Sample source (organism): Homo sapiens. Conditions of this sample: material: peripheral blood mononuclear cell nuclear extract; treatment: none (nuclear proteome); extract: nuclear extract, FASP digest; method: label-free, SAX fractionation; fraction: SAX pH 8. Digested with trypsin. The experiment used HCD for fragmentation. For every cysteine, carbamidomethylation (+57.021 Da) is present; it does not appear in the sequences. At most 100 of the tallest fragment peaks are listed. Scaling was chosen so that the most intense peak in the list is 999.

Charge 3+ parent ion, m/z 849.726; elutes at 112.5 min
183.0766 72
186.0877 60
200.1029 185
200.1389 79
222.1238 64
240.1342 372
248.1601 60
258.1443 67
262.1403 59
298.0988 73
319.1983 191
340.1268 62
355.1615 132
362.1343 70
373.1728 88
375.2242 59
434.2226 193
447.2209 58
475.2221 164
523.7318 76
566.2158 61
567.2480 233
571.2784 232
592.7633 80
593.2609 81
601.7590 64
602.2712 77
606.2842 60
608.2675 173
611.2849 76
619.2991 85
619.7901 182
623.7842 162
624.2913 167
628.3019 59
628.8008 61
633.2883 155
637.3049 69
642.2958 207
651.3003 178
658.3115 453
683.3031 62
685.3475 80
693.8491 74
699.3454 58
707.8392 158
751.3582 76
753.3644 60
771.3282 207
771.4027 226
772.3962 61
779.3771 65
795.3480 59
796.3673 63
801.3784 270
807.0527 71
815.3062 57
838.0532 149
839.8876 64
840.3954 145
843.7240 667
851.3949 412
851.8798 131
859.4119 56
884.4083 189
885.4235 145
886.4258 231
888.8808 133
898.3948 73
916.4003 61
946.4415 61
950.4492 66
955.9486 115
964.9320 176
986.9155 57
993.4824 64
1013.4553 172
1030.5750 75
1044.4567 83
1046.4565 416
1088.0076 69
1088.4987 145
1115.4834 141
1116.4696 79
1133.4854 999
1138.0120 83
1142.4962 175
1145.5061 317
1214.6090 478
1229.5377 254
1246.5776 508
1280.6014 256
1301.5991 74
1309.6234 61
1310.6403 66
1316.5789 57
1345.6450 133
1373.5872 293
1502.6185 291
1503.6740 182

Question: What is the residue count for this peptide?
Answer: Residues: 22.

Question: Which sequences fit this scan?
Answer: EKDFVCHQGTVLSCDISHDATK (prob. 0.99)

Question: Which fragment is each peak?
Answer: 248.1601 y(2), 319.1983 y(3), 434.2226 y(4), 571.2784 y(5), 658.3115 y(6), 771.4027 y(7), 886.4258 y(8), 1046.4565 y(9), 523.7318 y(9)++, 1133.4854 y(10), 567.2480 y(10)++, 1246.5776 y(11), 623.7842 y(11)++, 1345.6450 y(12), 964.9320 y(17)++, 1088.0076 y(19)++, 1145.5061 y(20)++, 258.1443 b(2), 373.1728 b(3), 619.2991 b(5), 916.4003 b(7), 1044.4567 b(8), 601.7590 b(10)++, 1301.5991 b(11), 651.3003 b(11)++, 707.8392 b(12)++, 751.3582 b(13)++, 888.8808 b(15)++, 1115.4834 y(10)-H2O, 1116.4696 y(10)-NH3, 1229.5377 y(11)-NH3, 240.1342 b(2)-H2O, 355.1615 b(3)-H2O, 602.2712 b(5)-NH3, 898.3948 b(7)-H2O, 592.7633 b(10)-H2O++, 593.2609 b(10)-NH3++, 642.2958 b(11)-H2O++, 843.7240 parent-H2O+++, 186.0877 int(QG), 298.0988 int(CH), 340.1268 int(SHD), 624.2913 y(11)++ isotope